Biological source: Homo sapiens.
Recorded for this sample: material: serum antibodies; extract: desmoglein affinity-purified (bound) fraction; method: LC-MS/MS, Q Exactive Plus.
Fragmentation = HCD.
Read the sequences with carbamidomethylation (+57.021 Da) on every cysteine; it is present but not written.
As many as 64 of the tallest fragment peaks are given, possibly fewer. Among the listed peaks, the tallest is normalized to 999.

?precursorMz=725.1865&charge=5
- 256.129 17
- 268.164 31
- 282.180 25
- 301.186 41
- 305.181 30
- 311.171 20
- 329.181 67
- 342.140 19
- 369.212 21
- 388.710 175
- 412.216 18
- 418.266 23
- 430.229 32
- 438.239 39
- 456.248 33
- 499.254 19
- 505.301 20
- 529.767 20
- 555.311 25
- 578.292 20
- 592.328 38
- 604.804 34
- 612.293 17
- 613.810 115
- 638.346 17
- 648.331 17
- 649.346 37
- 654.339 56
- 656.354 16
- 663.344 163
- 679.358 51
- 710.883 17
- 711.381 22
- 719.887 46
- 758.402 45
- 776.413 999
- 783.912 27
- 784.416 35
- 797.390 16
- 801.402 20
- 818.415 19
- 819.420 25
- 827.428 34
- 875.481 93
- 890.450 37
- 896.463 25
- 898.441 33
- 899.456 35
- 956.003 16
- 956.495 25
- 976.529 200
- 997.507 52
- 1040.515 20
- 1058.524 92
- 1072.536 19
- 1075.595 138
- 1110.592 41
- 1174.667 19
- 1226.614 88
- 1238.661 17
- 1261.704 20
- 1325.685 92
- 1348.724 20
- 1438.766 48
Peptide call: SGALTSGVHTFPAVLQSSGLYSLSSVVTVPSSSLGTK (0.99)
PTMs: none; Molecular formula: C160H261N41O54; Theoretical neutral mass: 3620.8938 Da; Matched intensity: 85%; Bonds covered: 23 of 36; Measured neutral mass: 3620.896 Da
Peak identities:
mz,ion
268.164,internal PAV
301.186,a4
305.181,y3
311.171,b4-18
329.181,b4
388.710,y8(2+)
412.216,b5-18
418.266,y4
430.229,b5
499.254,b6-18
505.301,y5
529.767,b11(2+)
578.292,b12(2+)
592.328,y6
604.804,b13-18(2+)
613.810,b13(2+)
654.339,b14-18(2+)
663.344,b14(2+)
679.358,y7
710.883,b15-18(2+)
711.381,b15-18(2+) M+1
719.887,b15(2+)
758.402,y8-18
776.413,y8
783.912,b16(2+)
784.416,b16(2+) M+1
827.428,b17(2+)
875.481,y9
890.450,b19-18(2+)
899.456,b19(2+)
956.003,b20(2+)
976.529,y10
1040.515,b11-18
1058.524,b11
1072.536,b22-17(2+)
1075.595,y11
1174.667,y12
1226.614,b13
1261.704,y13
1325.685,b14
1348.724,y14
1438.766,b15